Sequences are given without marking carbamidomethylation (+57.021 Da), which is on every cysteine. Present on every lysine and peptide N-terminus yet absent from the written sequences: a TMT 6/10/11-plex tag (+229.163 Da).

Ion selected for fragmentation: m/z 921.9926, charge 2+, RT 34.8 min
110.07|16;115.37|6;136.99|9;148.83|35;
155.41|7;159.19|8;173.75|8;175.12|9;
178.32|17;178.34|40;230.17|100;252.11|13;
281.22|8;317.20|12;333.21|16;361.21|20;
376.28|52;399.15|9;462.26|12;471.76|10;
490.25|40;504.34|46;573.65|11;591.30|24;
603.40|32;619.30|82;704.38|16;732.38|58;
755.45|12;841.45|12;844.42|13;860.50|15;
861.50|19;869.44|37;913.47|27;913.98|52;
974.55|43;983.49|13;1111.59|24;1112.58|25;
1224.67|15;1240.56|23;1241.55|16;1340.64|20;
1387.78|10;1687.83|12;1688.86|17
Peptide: MEELHNQEVQK
Posterior probability: 99%
Modifications: only the fixed ones | Precursor mass error: -0.3 ppm | Share of listed intensity explained: 70% | Organism: Homo sapiens | Measured neutral mass: 1841.971 Da
Interpreted peaks: 110.07 -> H immonium, 230.17 -> intact tag, 252.11 -> internal HN, 333.21 -> a1, 361.21 -> b1, 376.28 -> y1, 462.26 -> a2, 490.25 -> b2, 504.34 -> y2, 591.30 -> a3, 603.40 -> y3, 619.30 -> b3, 704.38 -> a4, 732.38 -> b4, 841.45 -> a5, 860.50 -> y5, 869.44 -> b5, 913.47 -> precursor-NH3²⁺, 913.98 -> precursor-NH3²⁺ 13C, 974.55 -> y6, 983.49 -> b6, 1111.59 -> y7, 1224.67 -> y8, 1240.56 -> b8

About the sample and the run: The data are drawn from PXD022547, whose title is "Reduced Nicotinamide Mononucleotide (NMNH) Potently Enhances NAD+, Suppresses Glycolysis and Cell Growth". Sampled organism(s): Homo sapiens. Experimental condition: material: cultured cells. Proteolytic enzyme: trypsin. Fragmentation was carried out by HCD, with Orbitrap Fusion Lumos as the instrument.